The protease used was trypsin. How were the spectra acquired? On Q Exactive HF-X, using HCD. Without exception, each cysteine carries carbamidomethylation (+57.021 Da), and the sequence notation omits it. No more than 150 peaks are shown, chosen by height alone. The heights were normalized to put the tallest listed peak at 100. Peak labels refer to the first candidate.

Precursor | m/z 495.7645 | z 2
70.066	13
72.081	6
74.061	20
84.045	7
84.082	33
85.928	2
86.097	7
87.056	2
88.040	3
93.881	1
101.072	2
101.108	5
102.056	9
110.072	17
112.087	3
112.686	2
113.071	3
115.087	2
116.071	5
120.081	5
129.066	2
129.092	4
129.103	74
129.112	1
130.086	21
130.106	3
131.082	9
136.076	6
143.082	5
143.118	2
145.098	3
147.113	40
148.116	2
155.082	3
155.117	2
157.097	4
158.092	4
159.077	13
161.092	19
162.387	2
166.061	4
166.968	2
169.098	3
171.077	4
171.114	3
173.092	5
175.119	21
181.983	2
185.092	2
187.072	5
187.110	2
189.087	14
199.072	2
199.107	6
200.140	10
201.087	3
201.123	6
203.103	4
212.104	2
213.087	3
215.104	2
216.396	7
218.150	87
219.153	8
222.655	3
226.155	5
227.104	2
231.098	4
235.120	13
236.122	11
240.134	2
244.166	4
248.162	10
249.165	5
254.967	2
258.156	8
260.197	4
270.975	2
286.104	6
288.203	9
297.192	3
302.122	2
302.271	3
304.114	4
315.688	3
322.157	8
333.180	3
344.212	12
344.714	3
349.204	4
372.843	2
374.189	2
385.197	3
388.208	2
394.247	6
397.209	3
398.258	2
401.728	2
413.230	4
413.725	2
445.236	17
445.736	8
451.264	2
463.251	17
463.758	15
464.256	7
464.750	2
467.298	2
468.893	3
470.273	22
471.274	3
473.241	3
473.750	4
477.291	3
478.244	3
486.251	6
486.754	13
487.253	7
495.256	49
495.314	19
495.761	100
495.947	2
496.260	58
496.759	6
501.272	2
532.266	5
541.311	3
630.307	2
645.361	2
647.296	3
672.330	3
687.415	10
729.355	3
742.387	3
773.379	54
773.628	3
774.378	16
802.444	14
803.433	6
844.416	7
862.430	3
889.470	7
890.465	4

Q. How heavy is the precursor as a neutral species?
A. Neutral mass: 989.514 Da; formula: (m/z − 1.00728) × 2.

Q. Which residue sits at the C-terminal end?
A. Lysine, i.e. K.

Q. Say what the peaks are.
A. 147.113 [y1+], 218.150 [y2+], 333.180 [y3+], 687.415 [y6+], 344.212 [y6++], 802.444 [y7+], 401.728 [y7++], 889.470 [y8+], 445.236 [y8++], 189.087 [b2+], 304.114 [b3+], 773.379 [b7+], 844.416 [b8+], 129.103 [y1-H2O+], 130.086 [y1-NH3+], 200.140 [y2-H2O+], 201.123 [y2-NH3+], 171.077 [b2-H2O+], 286.104 [b3-H2O+], 74.061 [a1+], 161.092 [a2+], 486.754 [p-H2O++], 159.077 [int. DA-CO], 187.072 [int. DA], 187.110 [int. DV-CO], 215.104 [int. DV], 470.273 [int. DVRV], 72.081 [imm(V)], 84.082 [imm(K-NH3)], 88.040 [imm(D)], 101.108 [imm(K)], 112.087 [imm(R-NH3)], 130.106 [y1-H2O+ 13C], 148.116 [y1+ 13C], 219.153 [y2+ 13C], 344.714 [y6++ 13C], 445.736 [y8++ 13C], 471.274 [int. DVRV 13C], 487.253 [p-H2O++ 13C], 774.378 [b7+ 13C]

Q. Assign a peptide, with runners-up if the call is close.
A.
#1 TSDVRVDAK, 0.99

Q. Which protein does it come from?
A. 60S ribosomal protein L31 (Esi_0141_0063, D8LF70), residues 49 to 57.

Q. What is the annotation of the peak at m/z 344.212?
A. The peak at m/z 344.212 comes from y6++, that is, the last 6 residues (VRVDAK), charge 2+.

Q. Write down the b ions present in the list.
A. b2, b3, b7 and b8.